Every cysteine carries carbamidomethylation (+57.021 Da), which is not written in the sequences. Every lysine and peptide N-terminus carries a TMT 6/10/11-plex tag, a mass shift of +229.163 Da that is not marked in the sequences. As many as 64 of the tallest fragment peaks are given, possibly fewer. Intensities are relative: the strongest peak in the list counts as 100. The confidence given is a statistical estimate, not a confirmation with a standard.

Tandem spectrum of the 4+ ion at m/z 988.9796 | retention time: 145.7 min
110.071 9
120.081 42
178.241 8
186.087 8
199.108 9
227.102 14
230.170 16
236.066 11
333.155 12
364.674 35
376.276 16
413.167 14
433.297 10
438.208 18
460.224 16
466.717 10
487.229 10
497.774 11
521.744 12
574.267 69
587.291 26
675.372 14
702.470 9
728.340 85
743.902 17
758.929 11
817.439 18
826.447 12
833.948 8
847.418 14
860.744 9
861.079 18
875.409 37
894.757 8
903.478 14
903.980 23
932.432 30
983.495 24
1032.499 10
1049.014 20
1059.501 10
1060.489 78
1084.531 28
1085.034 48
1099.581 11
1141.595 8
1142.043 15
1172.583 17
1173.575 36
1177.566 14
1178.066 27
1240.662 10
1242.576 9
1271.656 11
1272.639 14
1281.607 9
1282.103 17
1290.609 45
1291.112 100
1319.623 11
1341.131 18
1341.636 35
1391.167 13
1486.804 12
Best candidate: DDNPGFGQLVTPEADAMCTAFHENEQRFLGK (confidence 0.99)
PTMs: only the fixed ones
Formula: C166[13C]8H264N44[15N]2O55S2
Theoretical neutral mass: 3951.8926 Da
Mass error: -0.8 ppm
Share of listed intensity explained: 79%
Bonds covered: 20 of 30
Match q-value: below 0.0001
Source protein: Albumin (ALB, P49064)
Position in protein: 131-161
Measured neutral mass: 3951.889 Da
Residues whose order the peaks leave open: D1-D2, P4-G5, P12-E13, T19-A20, E23-L29
Fragment assignments:
- H immonium, 110.071
- F immonium, 120.081
- int. GQ, 186.087
- int. TP, 199.108
- int. PE, 227.102
- intact tag, 230.170
- int. FGQ, 333.155
- y1, 376.276
- int. PEAD, 413.167
- y2, 433.297
- b2, 460.224
- int. PGFGQ, 487.229
- b3, 574.267
- y9²⁺, 675.372
- b5, 728.340
- y10²⁺, 743.902
- y11²⁺, 817.439
- a6, 847.418
- y20³⁺, 860.744
- y20³⁺ M+1, 861.079
- b6, 875.409
- y13²⁺, 903.478
- y13²⁺ M+1, 903.980
- b7, 932.432
- y14²⁺, 983.495
- a8, 1032.499
- y15²⁺, 1049.014
- b8, 1060.489
- y16²⁺, 1084.531
- y16²⁺ M+1, 1085.034
- y17²⁺, 1142.043
- b9, 1173.575
- y18²⁺, 1177.566
- y18²⁺ M+1, 1178.066
- b10, 1272.639
- y20-H2O²⁺, 1281.607
- y20-NH3²⁺, 1282.103
- y20²⁺, 1290.609
- y20²⁺ M+1, 1291.112
- y21²⁺, 1341.131
- y21²⁺ M+1, 1341.636
- y10, 1486.804

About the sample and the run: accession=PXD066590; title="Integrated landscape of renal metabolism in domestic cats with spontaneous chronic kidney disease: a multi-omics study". Sample organism: Felis catus. Sample conditions: material: kidney medulla. Proteins were subjected to digestion with trypsin. What were the spectra measured on? Orbitrap Fusion Lumos.